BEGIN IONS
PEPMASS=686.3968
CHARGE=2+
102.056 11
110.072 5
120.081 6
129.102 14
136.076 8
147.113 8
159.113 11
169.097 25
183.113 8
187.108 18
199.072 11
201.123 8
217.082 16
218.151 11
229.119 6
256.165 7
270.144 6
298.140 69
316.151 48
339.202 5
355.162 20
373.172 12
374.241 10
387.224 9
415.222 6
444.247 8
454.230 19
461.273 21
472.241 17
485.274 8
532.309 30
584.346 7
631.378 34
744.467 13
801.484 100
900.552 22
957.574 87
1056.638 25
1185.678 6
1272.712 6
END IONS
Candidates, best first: {"VSEVGVGIVASGVAK": "99%"}
Formula: C60H106N16O20; Precursor mass error: +1.5 ppm; Cleavage: one end was not made by the enzyme
Explained peaks: 801.484: y9, 957.574: y11, 298.140: b3-H2O, 316.151: b3, 631.378: y7, 532.309: y6, 169.097: b2-H2O, 1056.638: y12, 900.552: y10, 461.273: y5, 454.230: b5-H2O, 187.108: b2, 472.241: b5, 217.082: SE internal, 129.102: y1-H2O, 744.467: y8, 373.172: SEVG internal, 199.072: SE-H2O internal, 218.151: y2, 159.113: a2, 102.056: immonium E, 374.241: y4, 387.224: a4, 201.123: y2-NH3, 444.247: y5-NH3, 147.113: y1, 584.346: y13-H2O++, 256.165: VGV internal, 229.119: EV internal, 1185.678: y13, 415.222: b4, 1272.712: y14

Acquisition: This sample is of Verticillium dahliae JR2 origin. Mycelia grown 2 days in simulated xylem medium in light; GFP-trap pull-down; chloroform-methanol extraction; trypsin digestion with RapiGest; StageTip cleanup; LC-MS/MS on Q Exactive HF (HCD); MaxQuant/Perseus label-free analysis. Peptides were generated by digestion with trypsin. The peptides were measured on Q Exactive HF. Processing: isotope clusters collapsed and converted to charge 1; other peaks left as measured.